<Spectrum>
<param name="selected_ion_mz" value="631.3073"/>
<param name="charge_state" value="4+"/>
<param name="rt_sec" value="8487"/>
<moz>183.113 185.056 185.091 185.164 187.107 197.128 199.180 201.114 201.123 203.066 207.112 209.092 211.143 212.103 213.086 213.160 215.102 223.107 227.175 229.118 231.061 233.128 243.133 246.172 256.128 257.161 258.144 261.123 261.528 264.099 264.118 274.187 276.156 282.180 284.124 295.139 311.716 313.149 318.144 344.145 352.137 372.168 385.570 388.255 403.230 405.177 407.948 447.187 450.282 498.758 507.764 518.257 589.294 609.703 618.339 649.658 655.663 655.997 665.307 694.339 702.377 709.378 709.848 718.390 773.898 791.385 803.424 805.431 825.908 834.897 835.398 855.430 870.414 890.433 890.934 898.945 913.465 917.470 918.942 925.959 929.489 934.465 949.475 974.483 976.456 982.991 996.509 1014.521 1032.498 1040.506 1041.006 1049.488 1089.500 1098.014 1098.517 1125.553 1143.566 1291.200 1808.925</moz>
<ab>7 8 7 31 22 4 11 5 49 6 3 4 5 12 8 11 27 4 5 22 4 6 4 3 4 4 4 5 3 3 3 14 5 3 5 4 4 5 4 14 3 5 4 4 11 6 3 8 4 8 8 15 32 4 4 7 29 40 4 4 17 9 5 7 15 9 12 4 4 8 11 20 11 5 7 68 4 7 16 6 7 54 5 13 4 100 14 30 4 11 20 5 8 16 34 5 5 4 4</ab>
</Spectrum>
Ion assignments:
276.156,y2
805.431,y6
934.465,y7
1049.488,y8
709.378,y11^2+
773.898,y12^2+
855.430,y13^2+
898.945,y14^2+
982.991,y16^2+
655.663,y16^3+
1040.506,y17^2+
1098.014,y18^2+
215.102,b2
258.144,y2-18
890.433,y14-17^2+
925.959,y15-17^2+
974.483,y16-17^2+
1089.500,y18-17^2+
187.107,a2
256.128,int. PAS
284.124,int. DPA
344.145,int. DLD
655.997,y16^3+ 13C
890.934,y14-17^2+ 13C
1041.006,y17^2+ 13C
1098.517,y18^2+ 13C
Peptide: VDLDDPASYEVLRDEIMREEK
How sure: very strong
Other candidates: nothing close
Modifications: none; Molecular formula: C107H172N28O40S; Theoretical neutral mass: 2521.2006 Da; Intensity explained: 48%; Cleavages seen: 12 of 20; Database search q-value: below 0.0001; Species: Chlorobaculum tepidum; Observed mass: 2521.200 Da

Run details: The sample material stems from Chlorobaculum tepidum TLS. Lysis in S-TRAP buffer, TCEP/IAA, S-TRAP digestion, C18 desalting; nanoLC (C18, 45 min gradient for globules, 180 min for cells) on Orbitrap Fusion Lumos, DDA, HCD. Sample conditions: material: whole cell lysate; time: 40 hours post incubation. The proteins underwent trypsin digestion. Precursors were fragmented using HCD.